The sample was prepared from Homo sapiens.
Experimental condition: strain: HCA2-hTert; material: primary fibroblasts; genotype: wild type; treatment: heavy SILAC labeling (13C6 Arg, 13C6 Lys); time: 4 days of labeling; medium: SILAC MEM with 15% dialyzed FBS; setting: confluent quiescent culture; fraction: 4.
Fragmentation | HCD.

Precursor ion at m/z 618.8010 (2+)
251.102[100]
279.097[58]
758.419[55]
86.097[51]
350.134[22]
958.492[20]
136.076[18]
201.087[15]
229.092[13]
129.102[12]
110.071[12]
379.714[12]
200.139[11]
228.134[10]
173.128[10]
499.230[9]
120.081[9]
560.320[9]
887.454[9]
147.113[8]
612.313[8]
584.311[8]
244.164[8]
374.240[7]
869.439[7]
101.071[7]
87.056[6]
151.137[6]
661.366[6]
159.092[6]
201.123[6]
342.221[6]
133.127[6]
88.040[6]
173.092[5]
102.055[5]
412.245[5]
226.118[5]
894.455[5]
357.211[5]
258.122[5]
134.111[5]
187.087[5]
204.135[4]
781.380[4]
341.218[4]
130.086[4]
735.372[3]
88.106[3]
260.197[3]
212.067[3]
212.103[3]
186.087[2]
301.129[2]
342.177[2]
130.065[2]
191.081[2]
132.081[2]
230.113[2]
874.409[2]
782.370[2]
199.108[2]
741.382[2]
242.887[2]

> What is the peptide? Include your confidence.
DYAEPTWNLK
Estimated probability: 99%

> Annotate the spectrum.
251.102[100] [a(2)]
279.097[58] [b(2)]
758.419[55] [y(6)]
86.097[51] [imm(L/I)]
350.134[22] [b(3)]
958.492[20] [y(8)]
136.076[18] [imm(Y)]
201.087[15] [int(AE)]
229.092[13] [?]
129.102[12] [y(1)-18]
110.071[12] [?]
379.714[12] [y(6)(2+)]
200.139[11] [int(NL-28)]
228.134[10] [int(NL)]
173.128[10] [?]
499.230[9] [int(PTWN)]
120.081[9] [?]
560.320[9] [y(4)]
887.454[9] [y(7)]
147.113[8] [y(1)]
612.313[8] [int(PTWNL)]
584.311[8] [?]
244.164[8] [?]
374.240[7] [y(3)]
869.439[7] [?]
101.071[7] [?]
87.056[6] [imm(N)]
151.137[6] [?]
661.366[6] [y(5)]
159.092[6] [imm(W)]
201.123[6] [?]
342.221[6] [?]
133.127[6] [?]
88.040[6] [a(1)]
173.092[5] [int(AE-28)]
102.055[5] [imm(E)]
412.245[5] [?]
226.118[5] [?]
894.455[5] [?]
357.211[5] [y(3)-17]
258.122[5] [?]
134.111[5] [?]
187.087[5] [?]
204.135[4] [?]
781.380[4] [?]
341.218[4] [?]
130.086[4] [y(1)-17]
735.372[3] [?]
88.106[3] [?]
260.197[3] [y(2)]
212.067[3] [?]
212.103[3] [?]
186.087[2] [?]
301.129[2] [int(WN)]
342.177[2] [?]
130.065[2] [?]
191.081[2] [?]
132.081[2] [?]
230.113[2] [?]
874.409[2] [?]
782.370[2] [?]
199.108[2] [int(PT)]
741.382[2] [?]
242.887[2] [?]

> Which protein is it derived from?
Aminopeptidase N (ANPEP, P15144), residues 423 to 432.

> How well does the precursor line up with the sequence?
Compared with the calculated m/z (618.7984), the error amounts to +4.2 ppm.

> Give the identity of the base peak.
The peak at m/z 251.102 is the ion a(2), which here means the first 2 residues (DY), charge 1+, minus CO.

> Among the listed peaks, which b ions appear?
b2 and b3.